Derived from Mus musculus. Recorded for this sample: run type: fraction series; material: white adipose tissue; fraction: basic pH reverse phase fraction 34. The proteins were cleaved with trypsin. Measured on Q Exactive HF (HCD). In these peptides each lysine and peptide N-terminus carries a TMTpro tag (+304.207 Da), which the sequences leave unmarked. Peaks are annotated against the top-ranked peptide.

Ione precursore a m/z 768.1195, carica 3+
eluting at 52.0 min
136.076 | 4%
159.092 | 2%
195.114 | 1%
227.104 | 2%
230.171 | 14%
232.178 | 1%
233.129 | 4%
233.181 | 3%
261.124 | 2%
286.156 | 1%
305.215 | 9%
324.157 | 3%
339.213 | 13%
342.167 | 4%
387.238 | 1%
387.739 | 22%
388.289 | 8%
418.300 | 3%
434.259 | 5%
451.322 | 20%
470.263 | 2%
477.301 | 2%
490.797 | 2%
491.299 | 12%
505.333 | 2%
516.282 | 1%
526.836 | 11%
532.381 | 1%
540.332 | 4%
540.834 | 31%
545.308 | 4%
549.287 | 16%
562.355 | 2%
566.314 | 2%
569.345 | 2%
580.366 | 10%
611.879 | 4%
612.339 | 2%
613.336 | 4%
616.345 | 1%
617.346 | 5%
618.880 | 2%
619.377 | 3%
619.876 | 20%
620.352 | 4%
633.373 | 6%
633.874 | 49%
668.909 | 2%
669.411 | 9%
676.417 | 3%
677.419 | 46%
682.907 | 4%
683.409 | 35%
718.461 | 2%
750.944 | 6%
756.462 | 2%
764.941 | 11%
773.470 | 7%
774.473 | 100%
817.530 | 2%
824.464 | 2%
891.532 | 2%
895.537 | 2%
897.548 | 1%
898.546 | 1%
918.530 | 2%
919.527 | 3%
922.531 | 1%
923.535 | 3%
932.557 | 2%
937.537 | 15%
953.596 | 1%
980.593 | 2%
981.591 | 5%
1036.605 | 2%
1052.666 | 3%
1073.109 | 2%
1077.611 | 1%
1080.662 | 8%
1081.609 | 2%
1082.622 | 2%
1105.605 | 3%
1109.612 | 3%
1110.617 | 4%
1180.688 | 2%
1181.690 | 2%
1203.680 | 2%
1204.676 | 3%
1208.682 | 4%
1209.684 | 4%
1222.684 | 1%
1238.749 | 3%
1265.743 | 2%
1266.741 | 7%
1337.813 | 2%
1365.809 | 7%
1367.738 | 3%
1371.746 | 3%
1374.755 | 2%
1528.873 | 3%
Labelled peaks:
ion	m/z
y1 +K	451.322
y2 +E	580.366
y3 +P	677.419
y3 2+	339.213
y4 +P	774.473
y4 2+	387.739
y5 +Y	937.537
y6 +V	1036.605
y7 +W	1222.684
b1 +E	434.259
b2 +D	549.287
b3 +K	981.591
b3 2+	491.299
b4 +V	1080.662
b4 2+	540.834
b5 +W	1266.741
b5 2+	633.874
b6 +V	1365.809
b6 2+	683.409
b7 +Y	1528.873
b7 2+	764.941
y2-H2O	562.355
y4-H2O	756.462
y5-H2O	919.527
y7-H2O	1204.676
a3	953.596
a4	1052.666
a5	1238.749
a6	1337.813
internal-PP	195.114
internal-PE	227.104
internal-YP-CO	233.129
internal-YP	261.124
internal-VW	286.156
internal-PPE	324.157
internal-KV	532.381
internal-KVW	718.461
internal-KVWV	817.530
immonium Y	136.076
immonium W	159.092
cleaved tag	305.215
Putative peptide: EDKVWVYPPEK - secure, 99%
Calculated monoisotopic mass: 2301.3191 Da; Error: +7.6 ppm